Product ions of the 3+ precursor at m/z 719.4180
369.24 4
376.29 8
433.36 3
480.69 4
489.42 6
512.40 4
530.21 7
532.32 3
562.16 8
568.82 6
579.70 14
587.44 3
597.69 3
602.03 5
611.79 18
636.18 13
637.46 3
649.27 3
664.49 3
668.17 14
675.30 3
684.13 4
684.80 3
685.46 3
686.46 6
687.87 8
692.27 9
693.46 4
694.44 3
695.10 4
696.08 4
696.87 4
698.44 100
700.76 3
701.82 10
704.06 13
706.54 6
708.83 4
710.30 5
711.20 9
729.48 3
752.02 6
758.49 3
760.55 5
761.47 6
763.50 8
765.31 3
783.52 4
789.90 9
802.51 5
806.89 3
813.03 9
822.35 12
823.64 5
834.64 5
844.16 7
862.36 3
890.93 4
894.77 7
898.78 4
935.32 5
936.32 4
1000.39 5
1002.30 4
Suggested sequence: [TMT6plex]-K[TMT6plex]M[Oxidation]C[Carbamidomethyl]EVVLGEFLK[TMT6plex]
Reliability: 0.99
Precursor error: -1.5 ppm
Bonds covered: 6 of 11
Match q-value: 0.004
From protein: Protein VAC14 homolog (VAC14, Q08AM6)
Location: 234-245
Species: Homo sapiens
Order not fixed by the main ion series: M2-V5, G8-F10
Fragment ions: 376.29 (y1), 489.42 (y2), 562.16 (b5^2), 587.44 (b1), 611.79 (b6^2), 668.17 (b7^2), 687.87 (b8-NH3^2 or b8-H2O^2), 822.35 (y5)

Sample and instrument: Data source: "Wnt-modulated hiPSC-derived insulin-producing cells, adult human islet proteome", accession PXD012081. The sample originates from Homo sapiens. Sample details: run type: fraction series; material: hiPSC-derived pancreatic endocrine cells and adult pancreatic islets (mixed in TMT pool); extract: basic pH reversed-phase peptide fraction. Cleavage enzyme: trypsin. Instrument and fragmentation method: Orbitrap Fusion, CID. Fragment m/z values are accurate only to about 0.5.